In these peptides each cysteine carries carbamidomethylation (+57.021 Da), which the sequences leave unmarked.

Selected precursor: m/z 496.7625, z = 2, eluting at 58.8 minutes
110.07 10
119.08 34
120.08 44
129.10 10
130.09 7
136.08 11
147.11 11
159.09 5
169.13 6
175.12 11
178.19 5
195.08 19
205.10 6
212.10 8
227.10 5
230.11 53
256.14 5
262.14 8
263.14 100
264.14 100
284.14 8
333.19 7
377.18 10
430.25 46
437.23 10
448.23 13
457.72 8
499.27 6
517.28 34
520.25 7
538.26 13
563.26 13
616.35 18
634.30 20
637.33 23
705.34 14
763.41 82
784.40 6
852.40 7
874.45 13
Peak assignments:
147.11  y1
333.19  y2
430.25  y3
517.28  y4
616.35  y5
763.41  y6
230.11  b2
377.18  b3
129.10  y1-H2O
130.09  y1-NH3
499.27  y4-H2O
874.45  y7-NH3
437.23  y7-H2O++
212.10  b2-H2O
120.08  F immonium
159.09  W immonium
Proposed sequence: TQFVSPWK
How sure: confident
Calculated mass: 991.5127 Da | Bond coverage: 6 of 7 | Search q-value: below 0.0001 | Protein match: AP-3 complex subunit beta-1 (AP3B1, O00203) | Protein positions: 254-261 | Neutral mass: 991.510 Da

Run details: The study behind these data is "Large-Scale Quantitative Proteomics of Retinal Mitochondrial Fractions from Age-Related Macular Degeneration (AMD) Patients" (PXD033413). The sample was obtained from Homo sapiens. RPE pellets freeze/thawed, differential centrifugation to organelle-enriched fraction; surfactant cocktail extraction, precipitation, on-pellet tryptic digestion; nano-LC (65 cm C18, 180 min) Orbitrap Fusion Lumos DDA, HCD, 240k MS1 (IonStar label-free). Sample details: material: retinal pigment epithelium, organelle-enriched fraction; clinical group: early AMD (Minnesota Grading System stage 2). Cleaved with trypsin. Spectrometer: Orbitrap Fusion Lumos.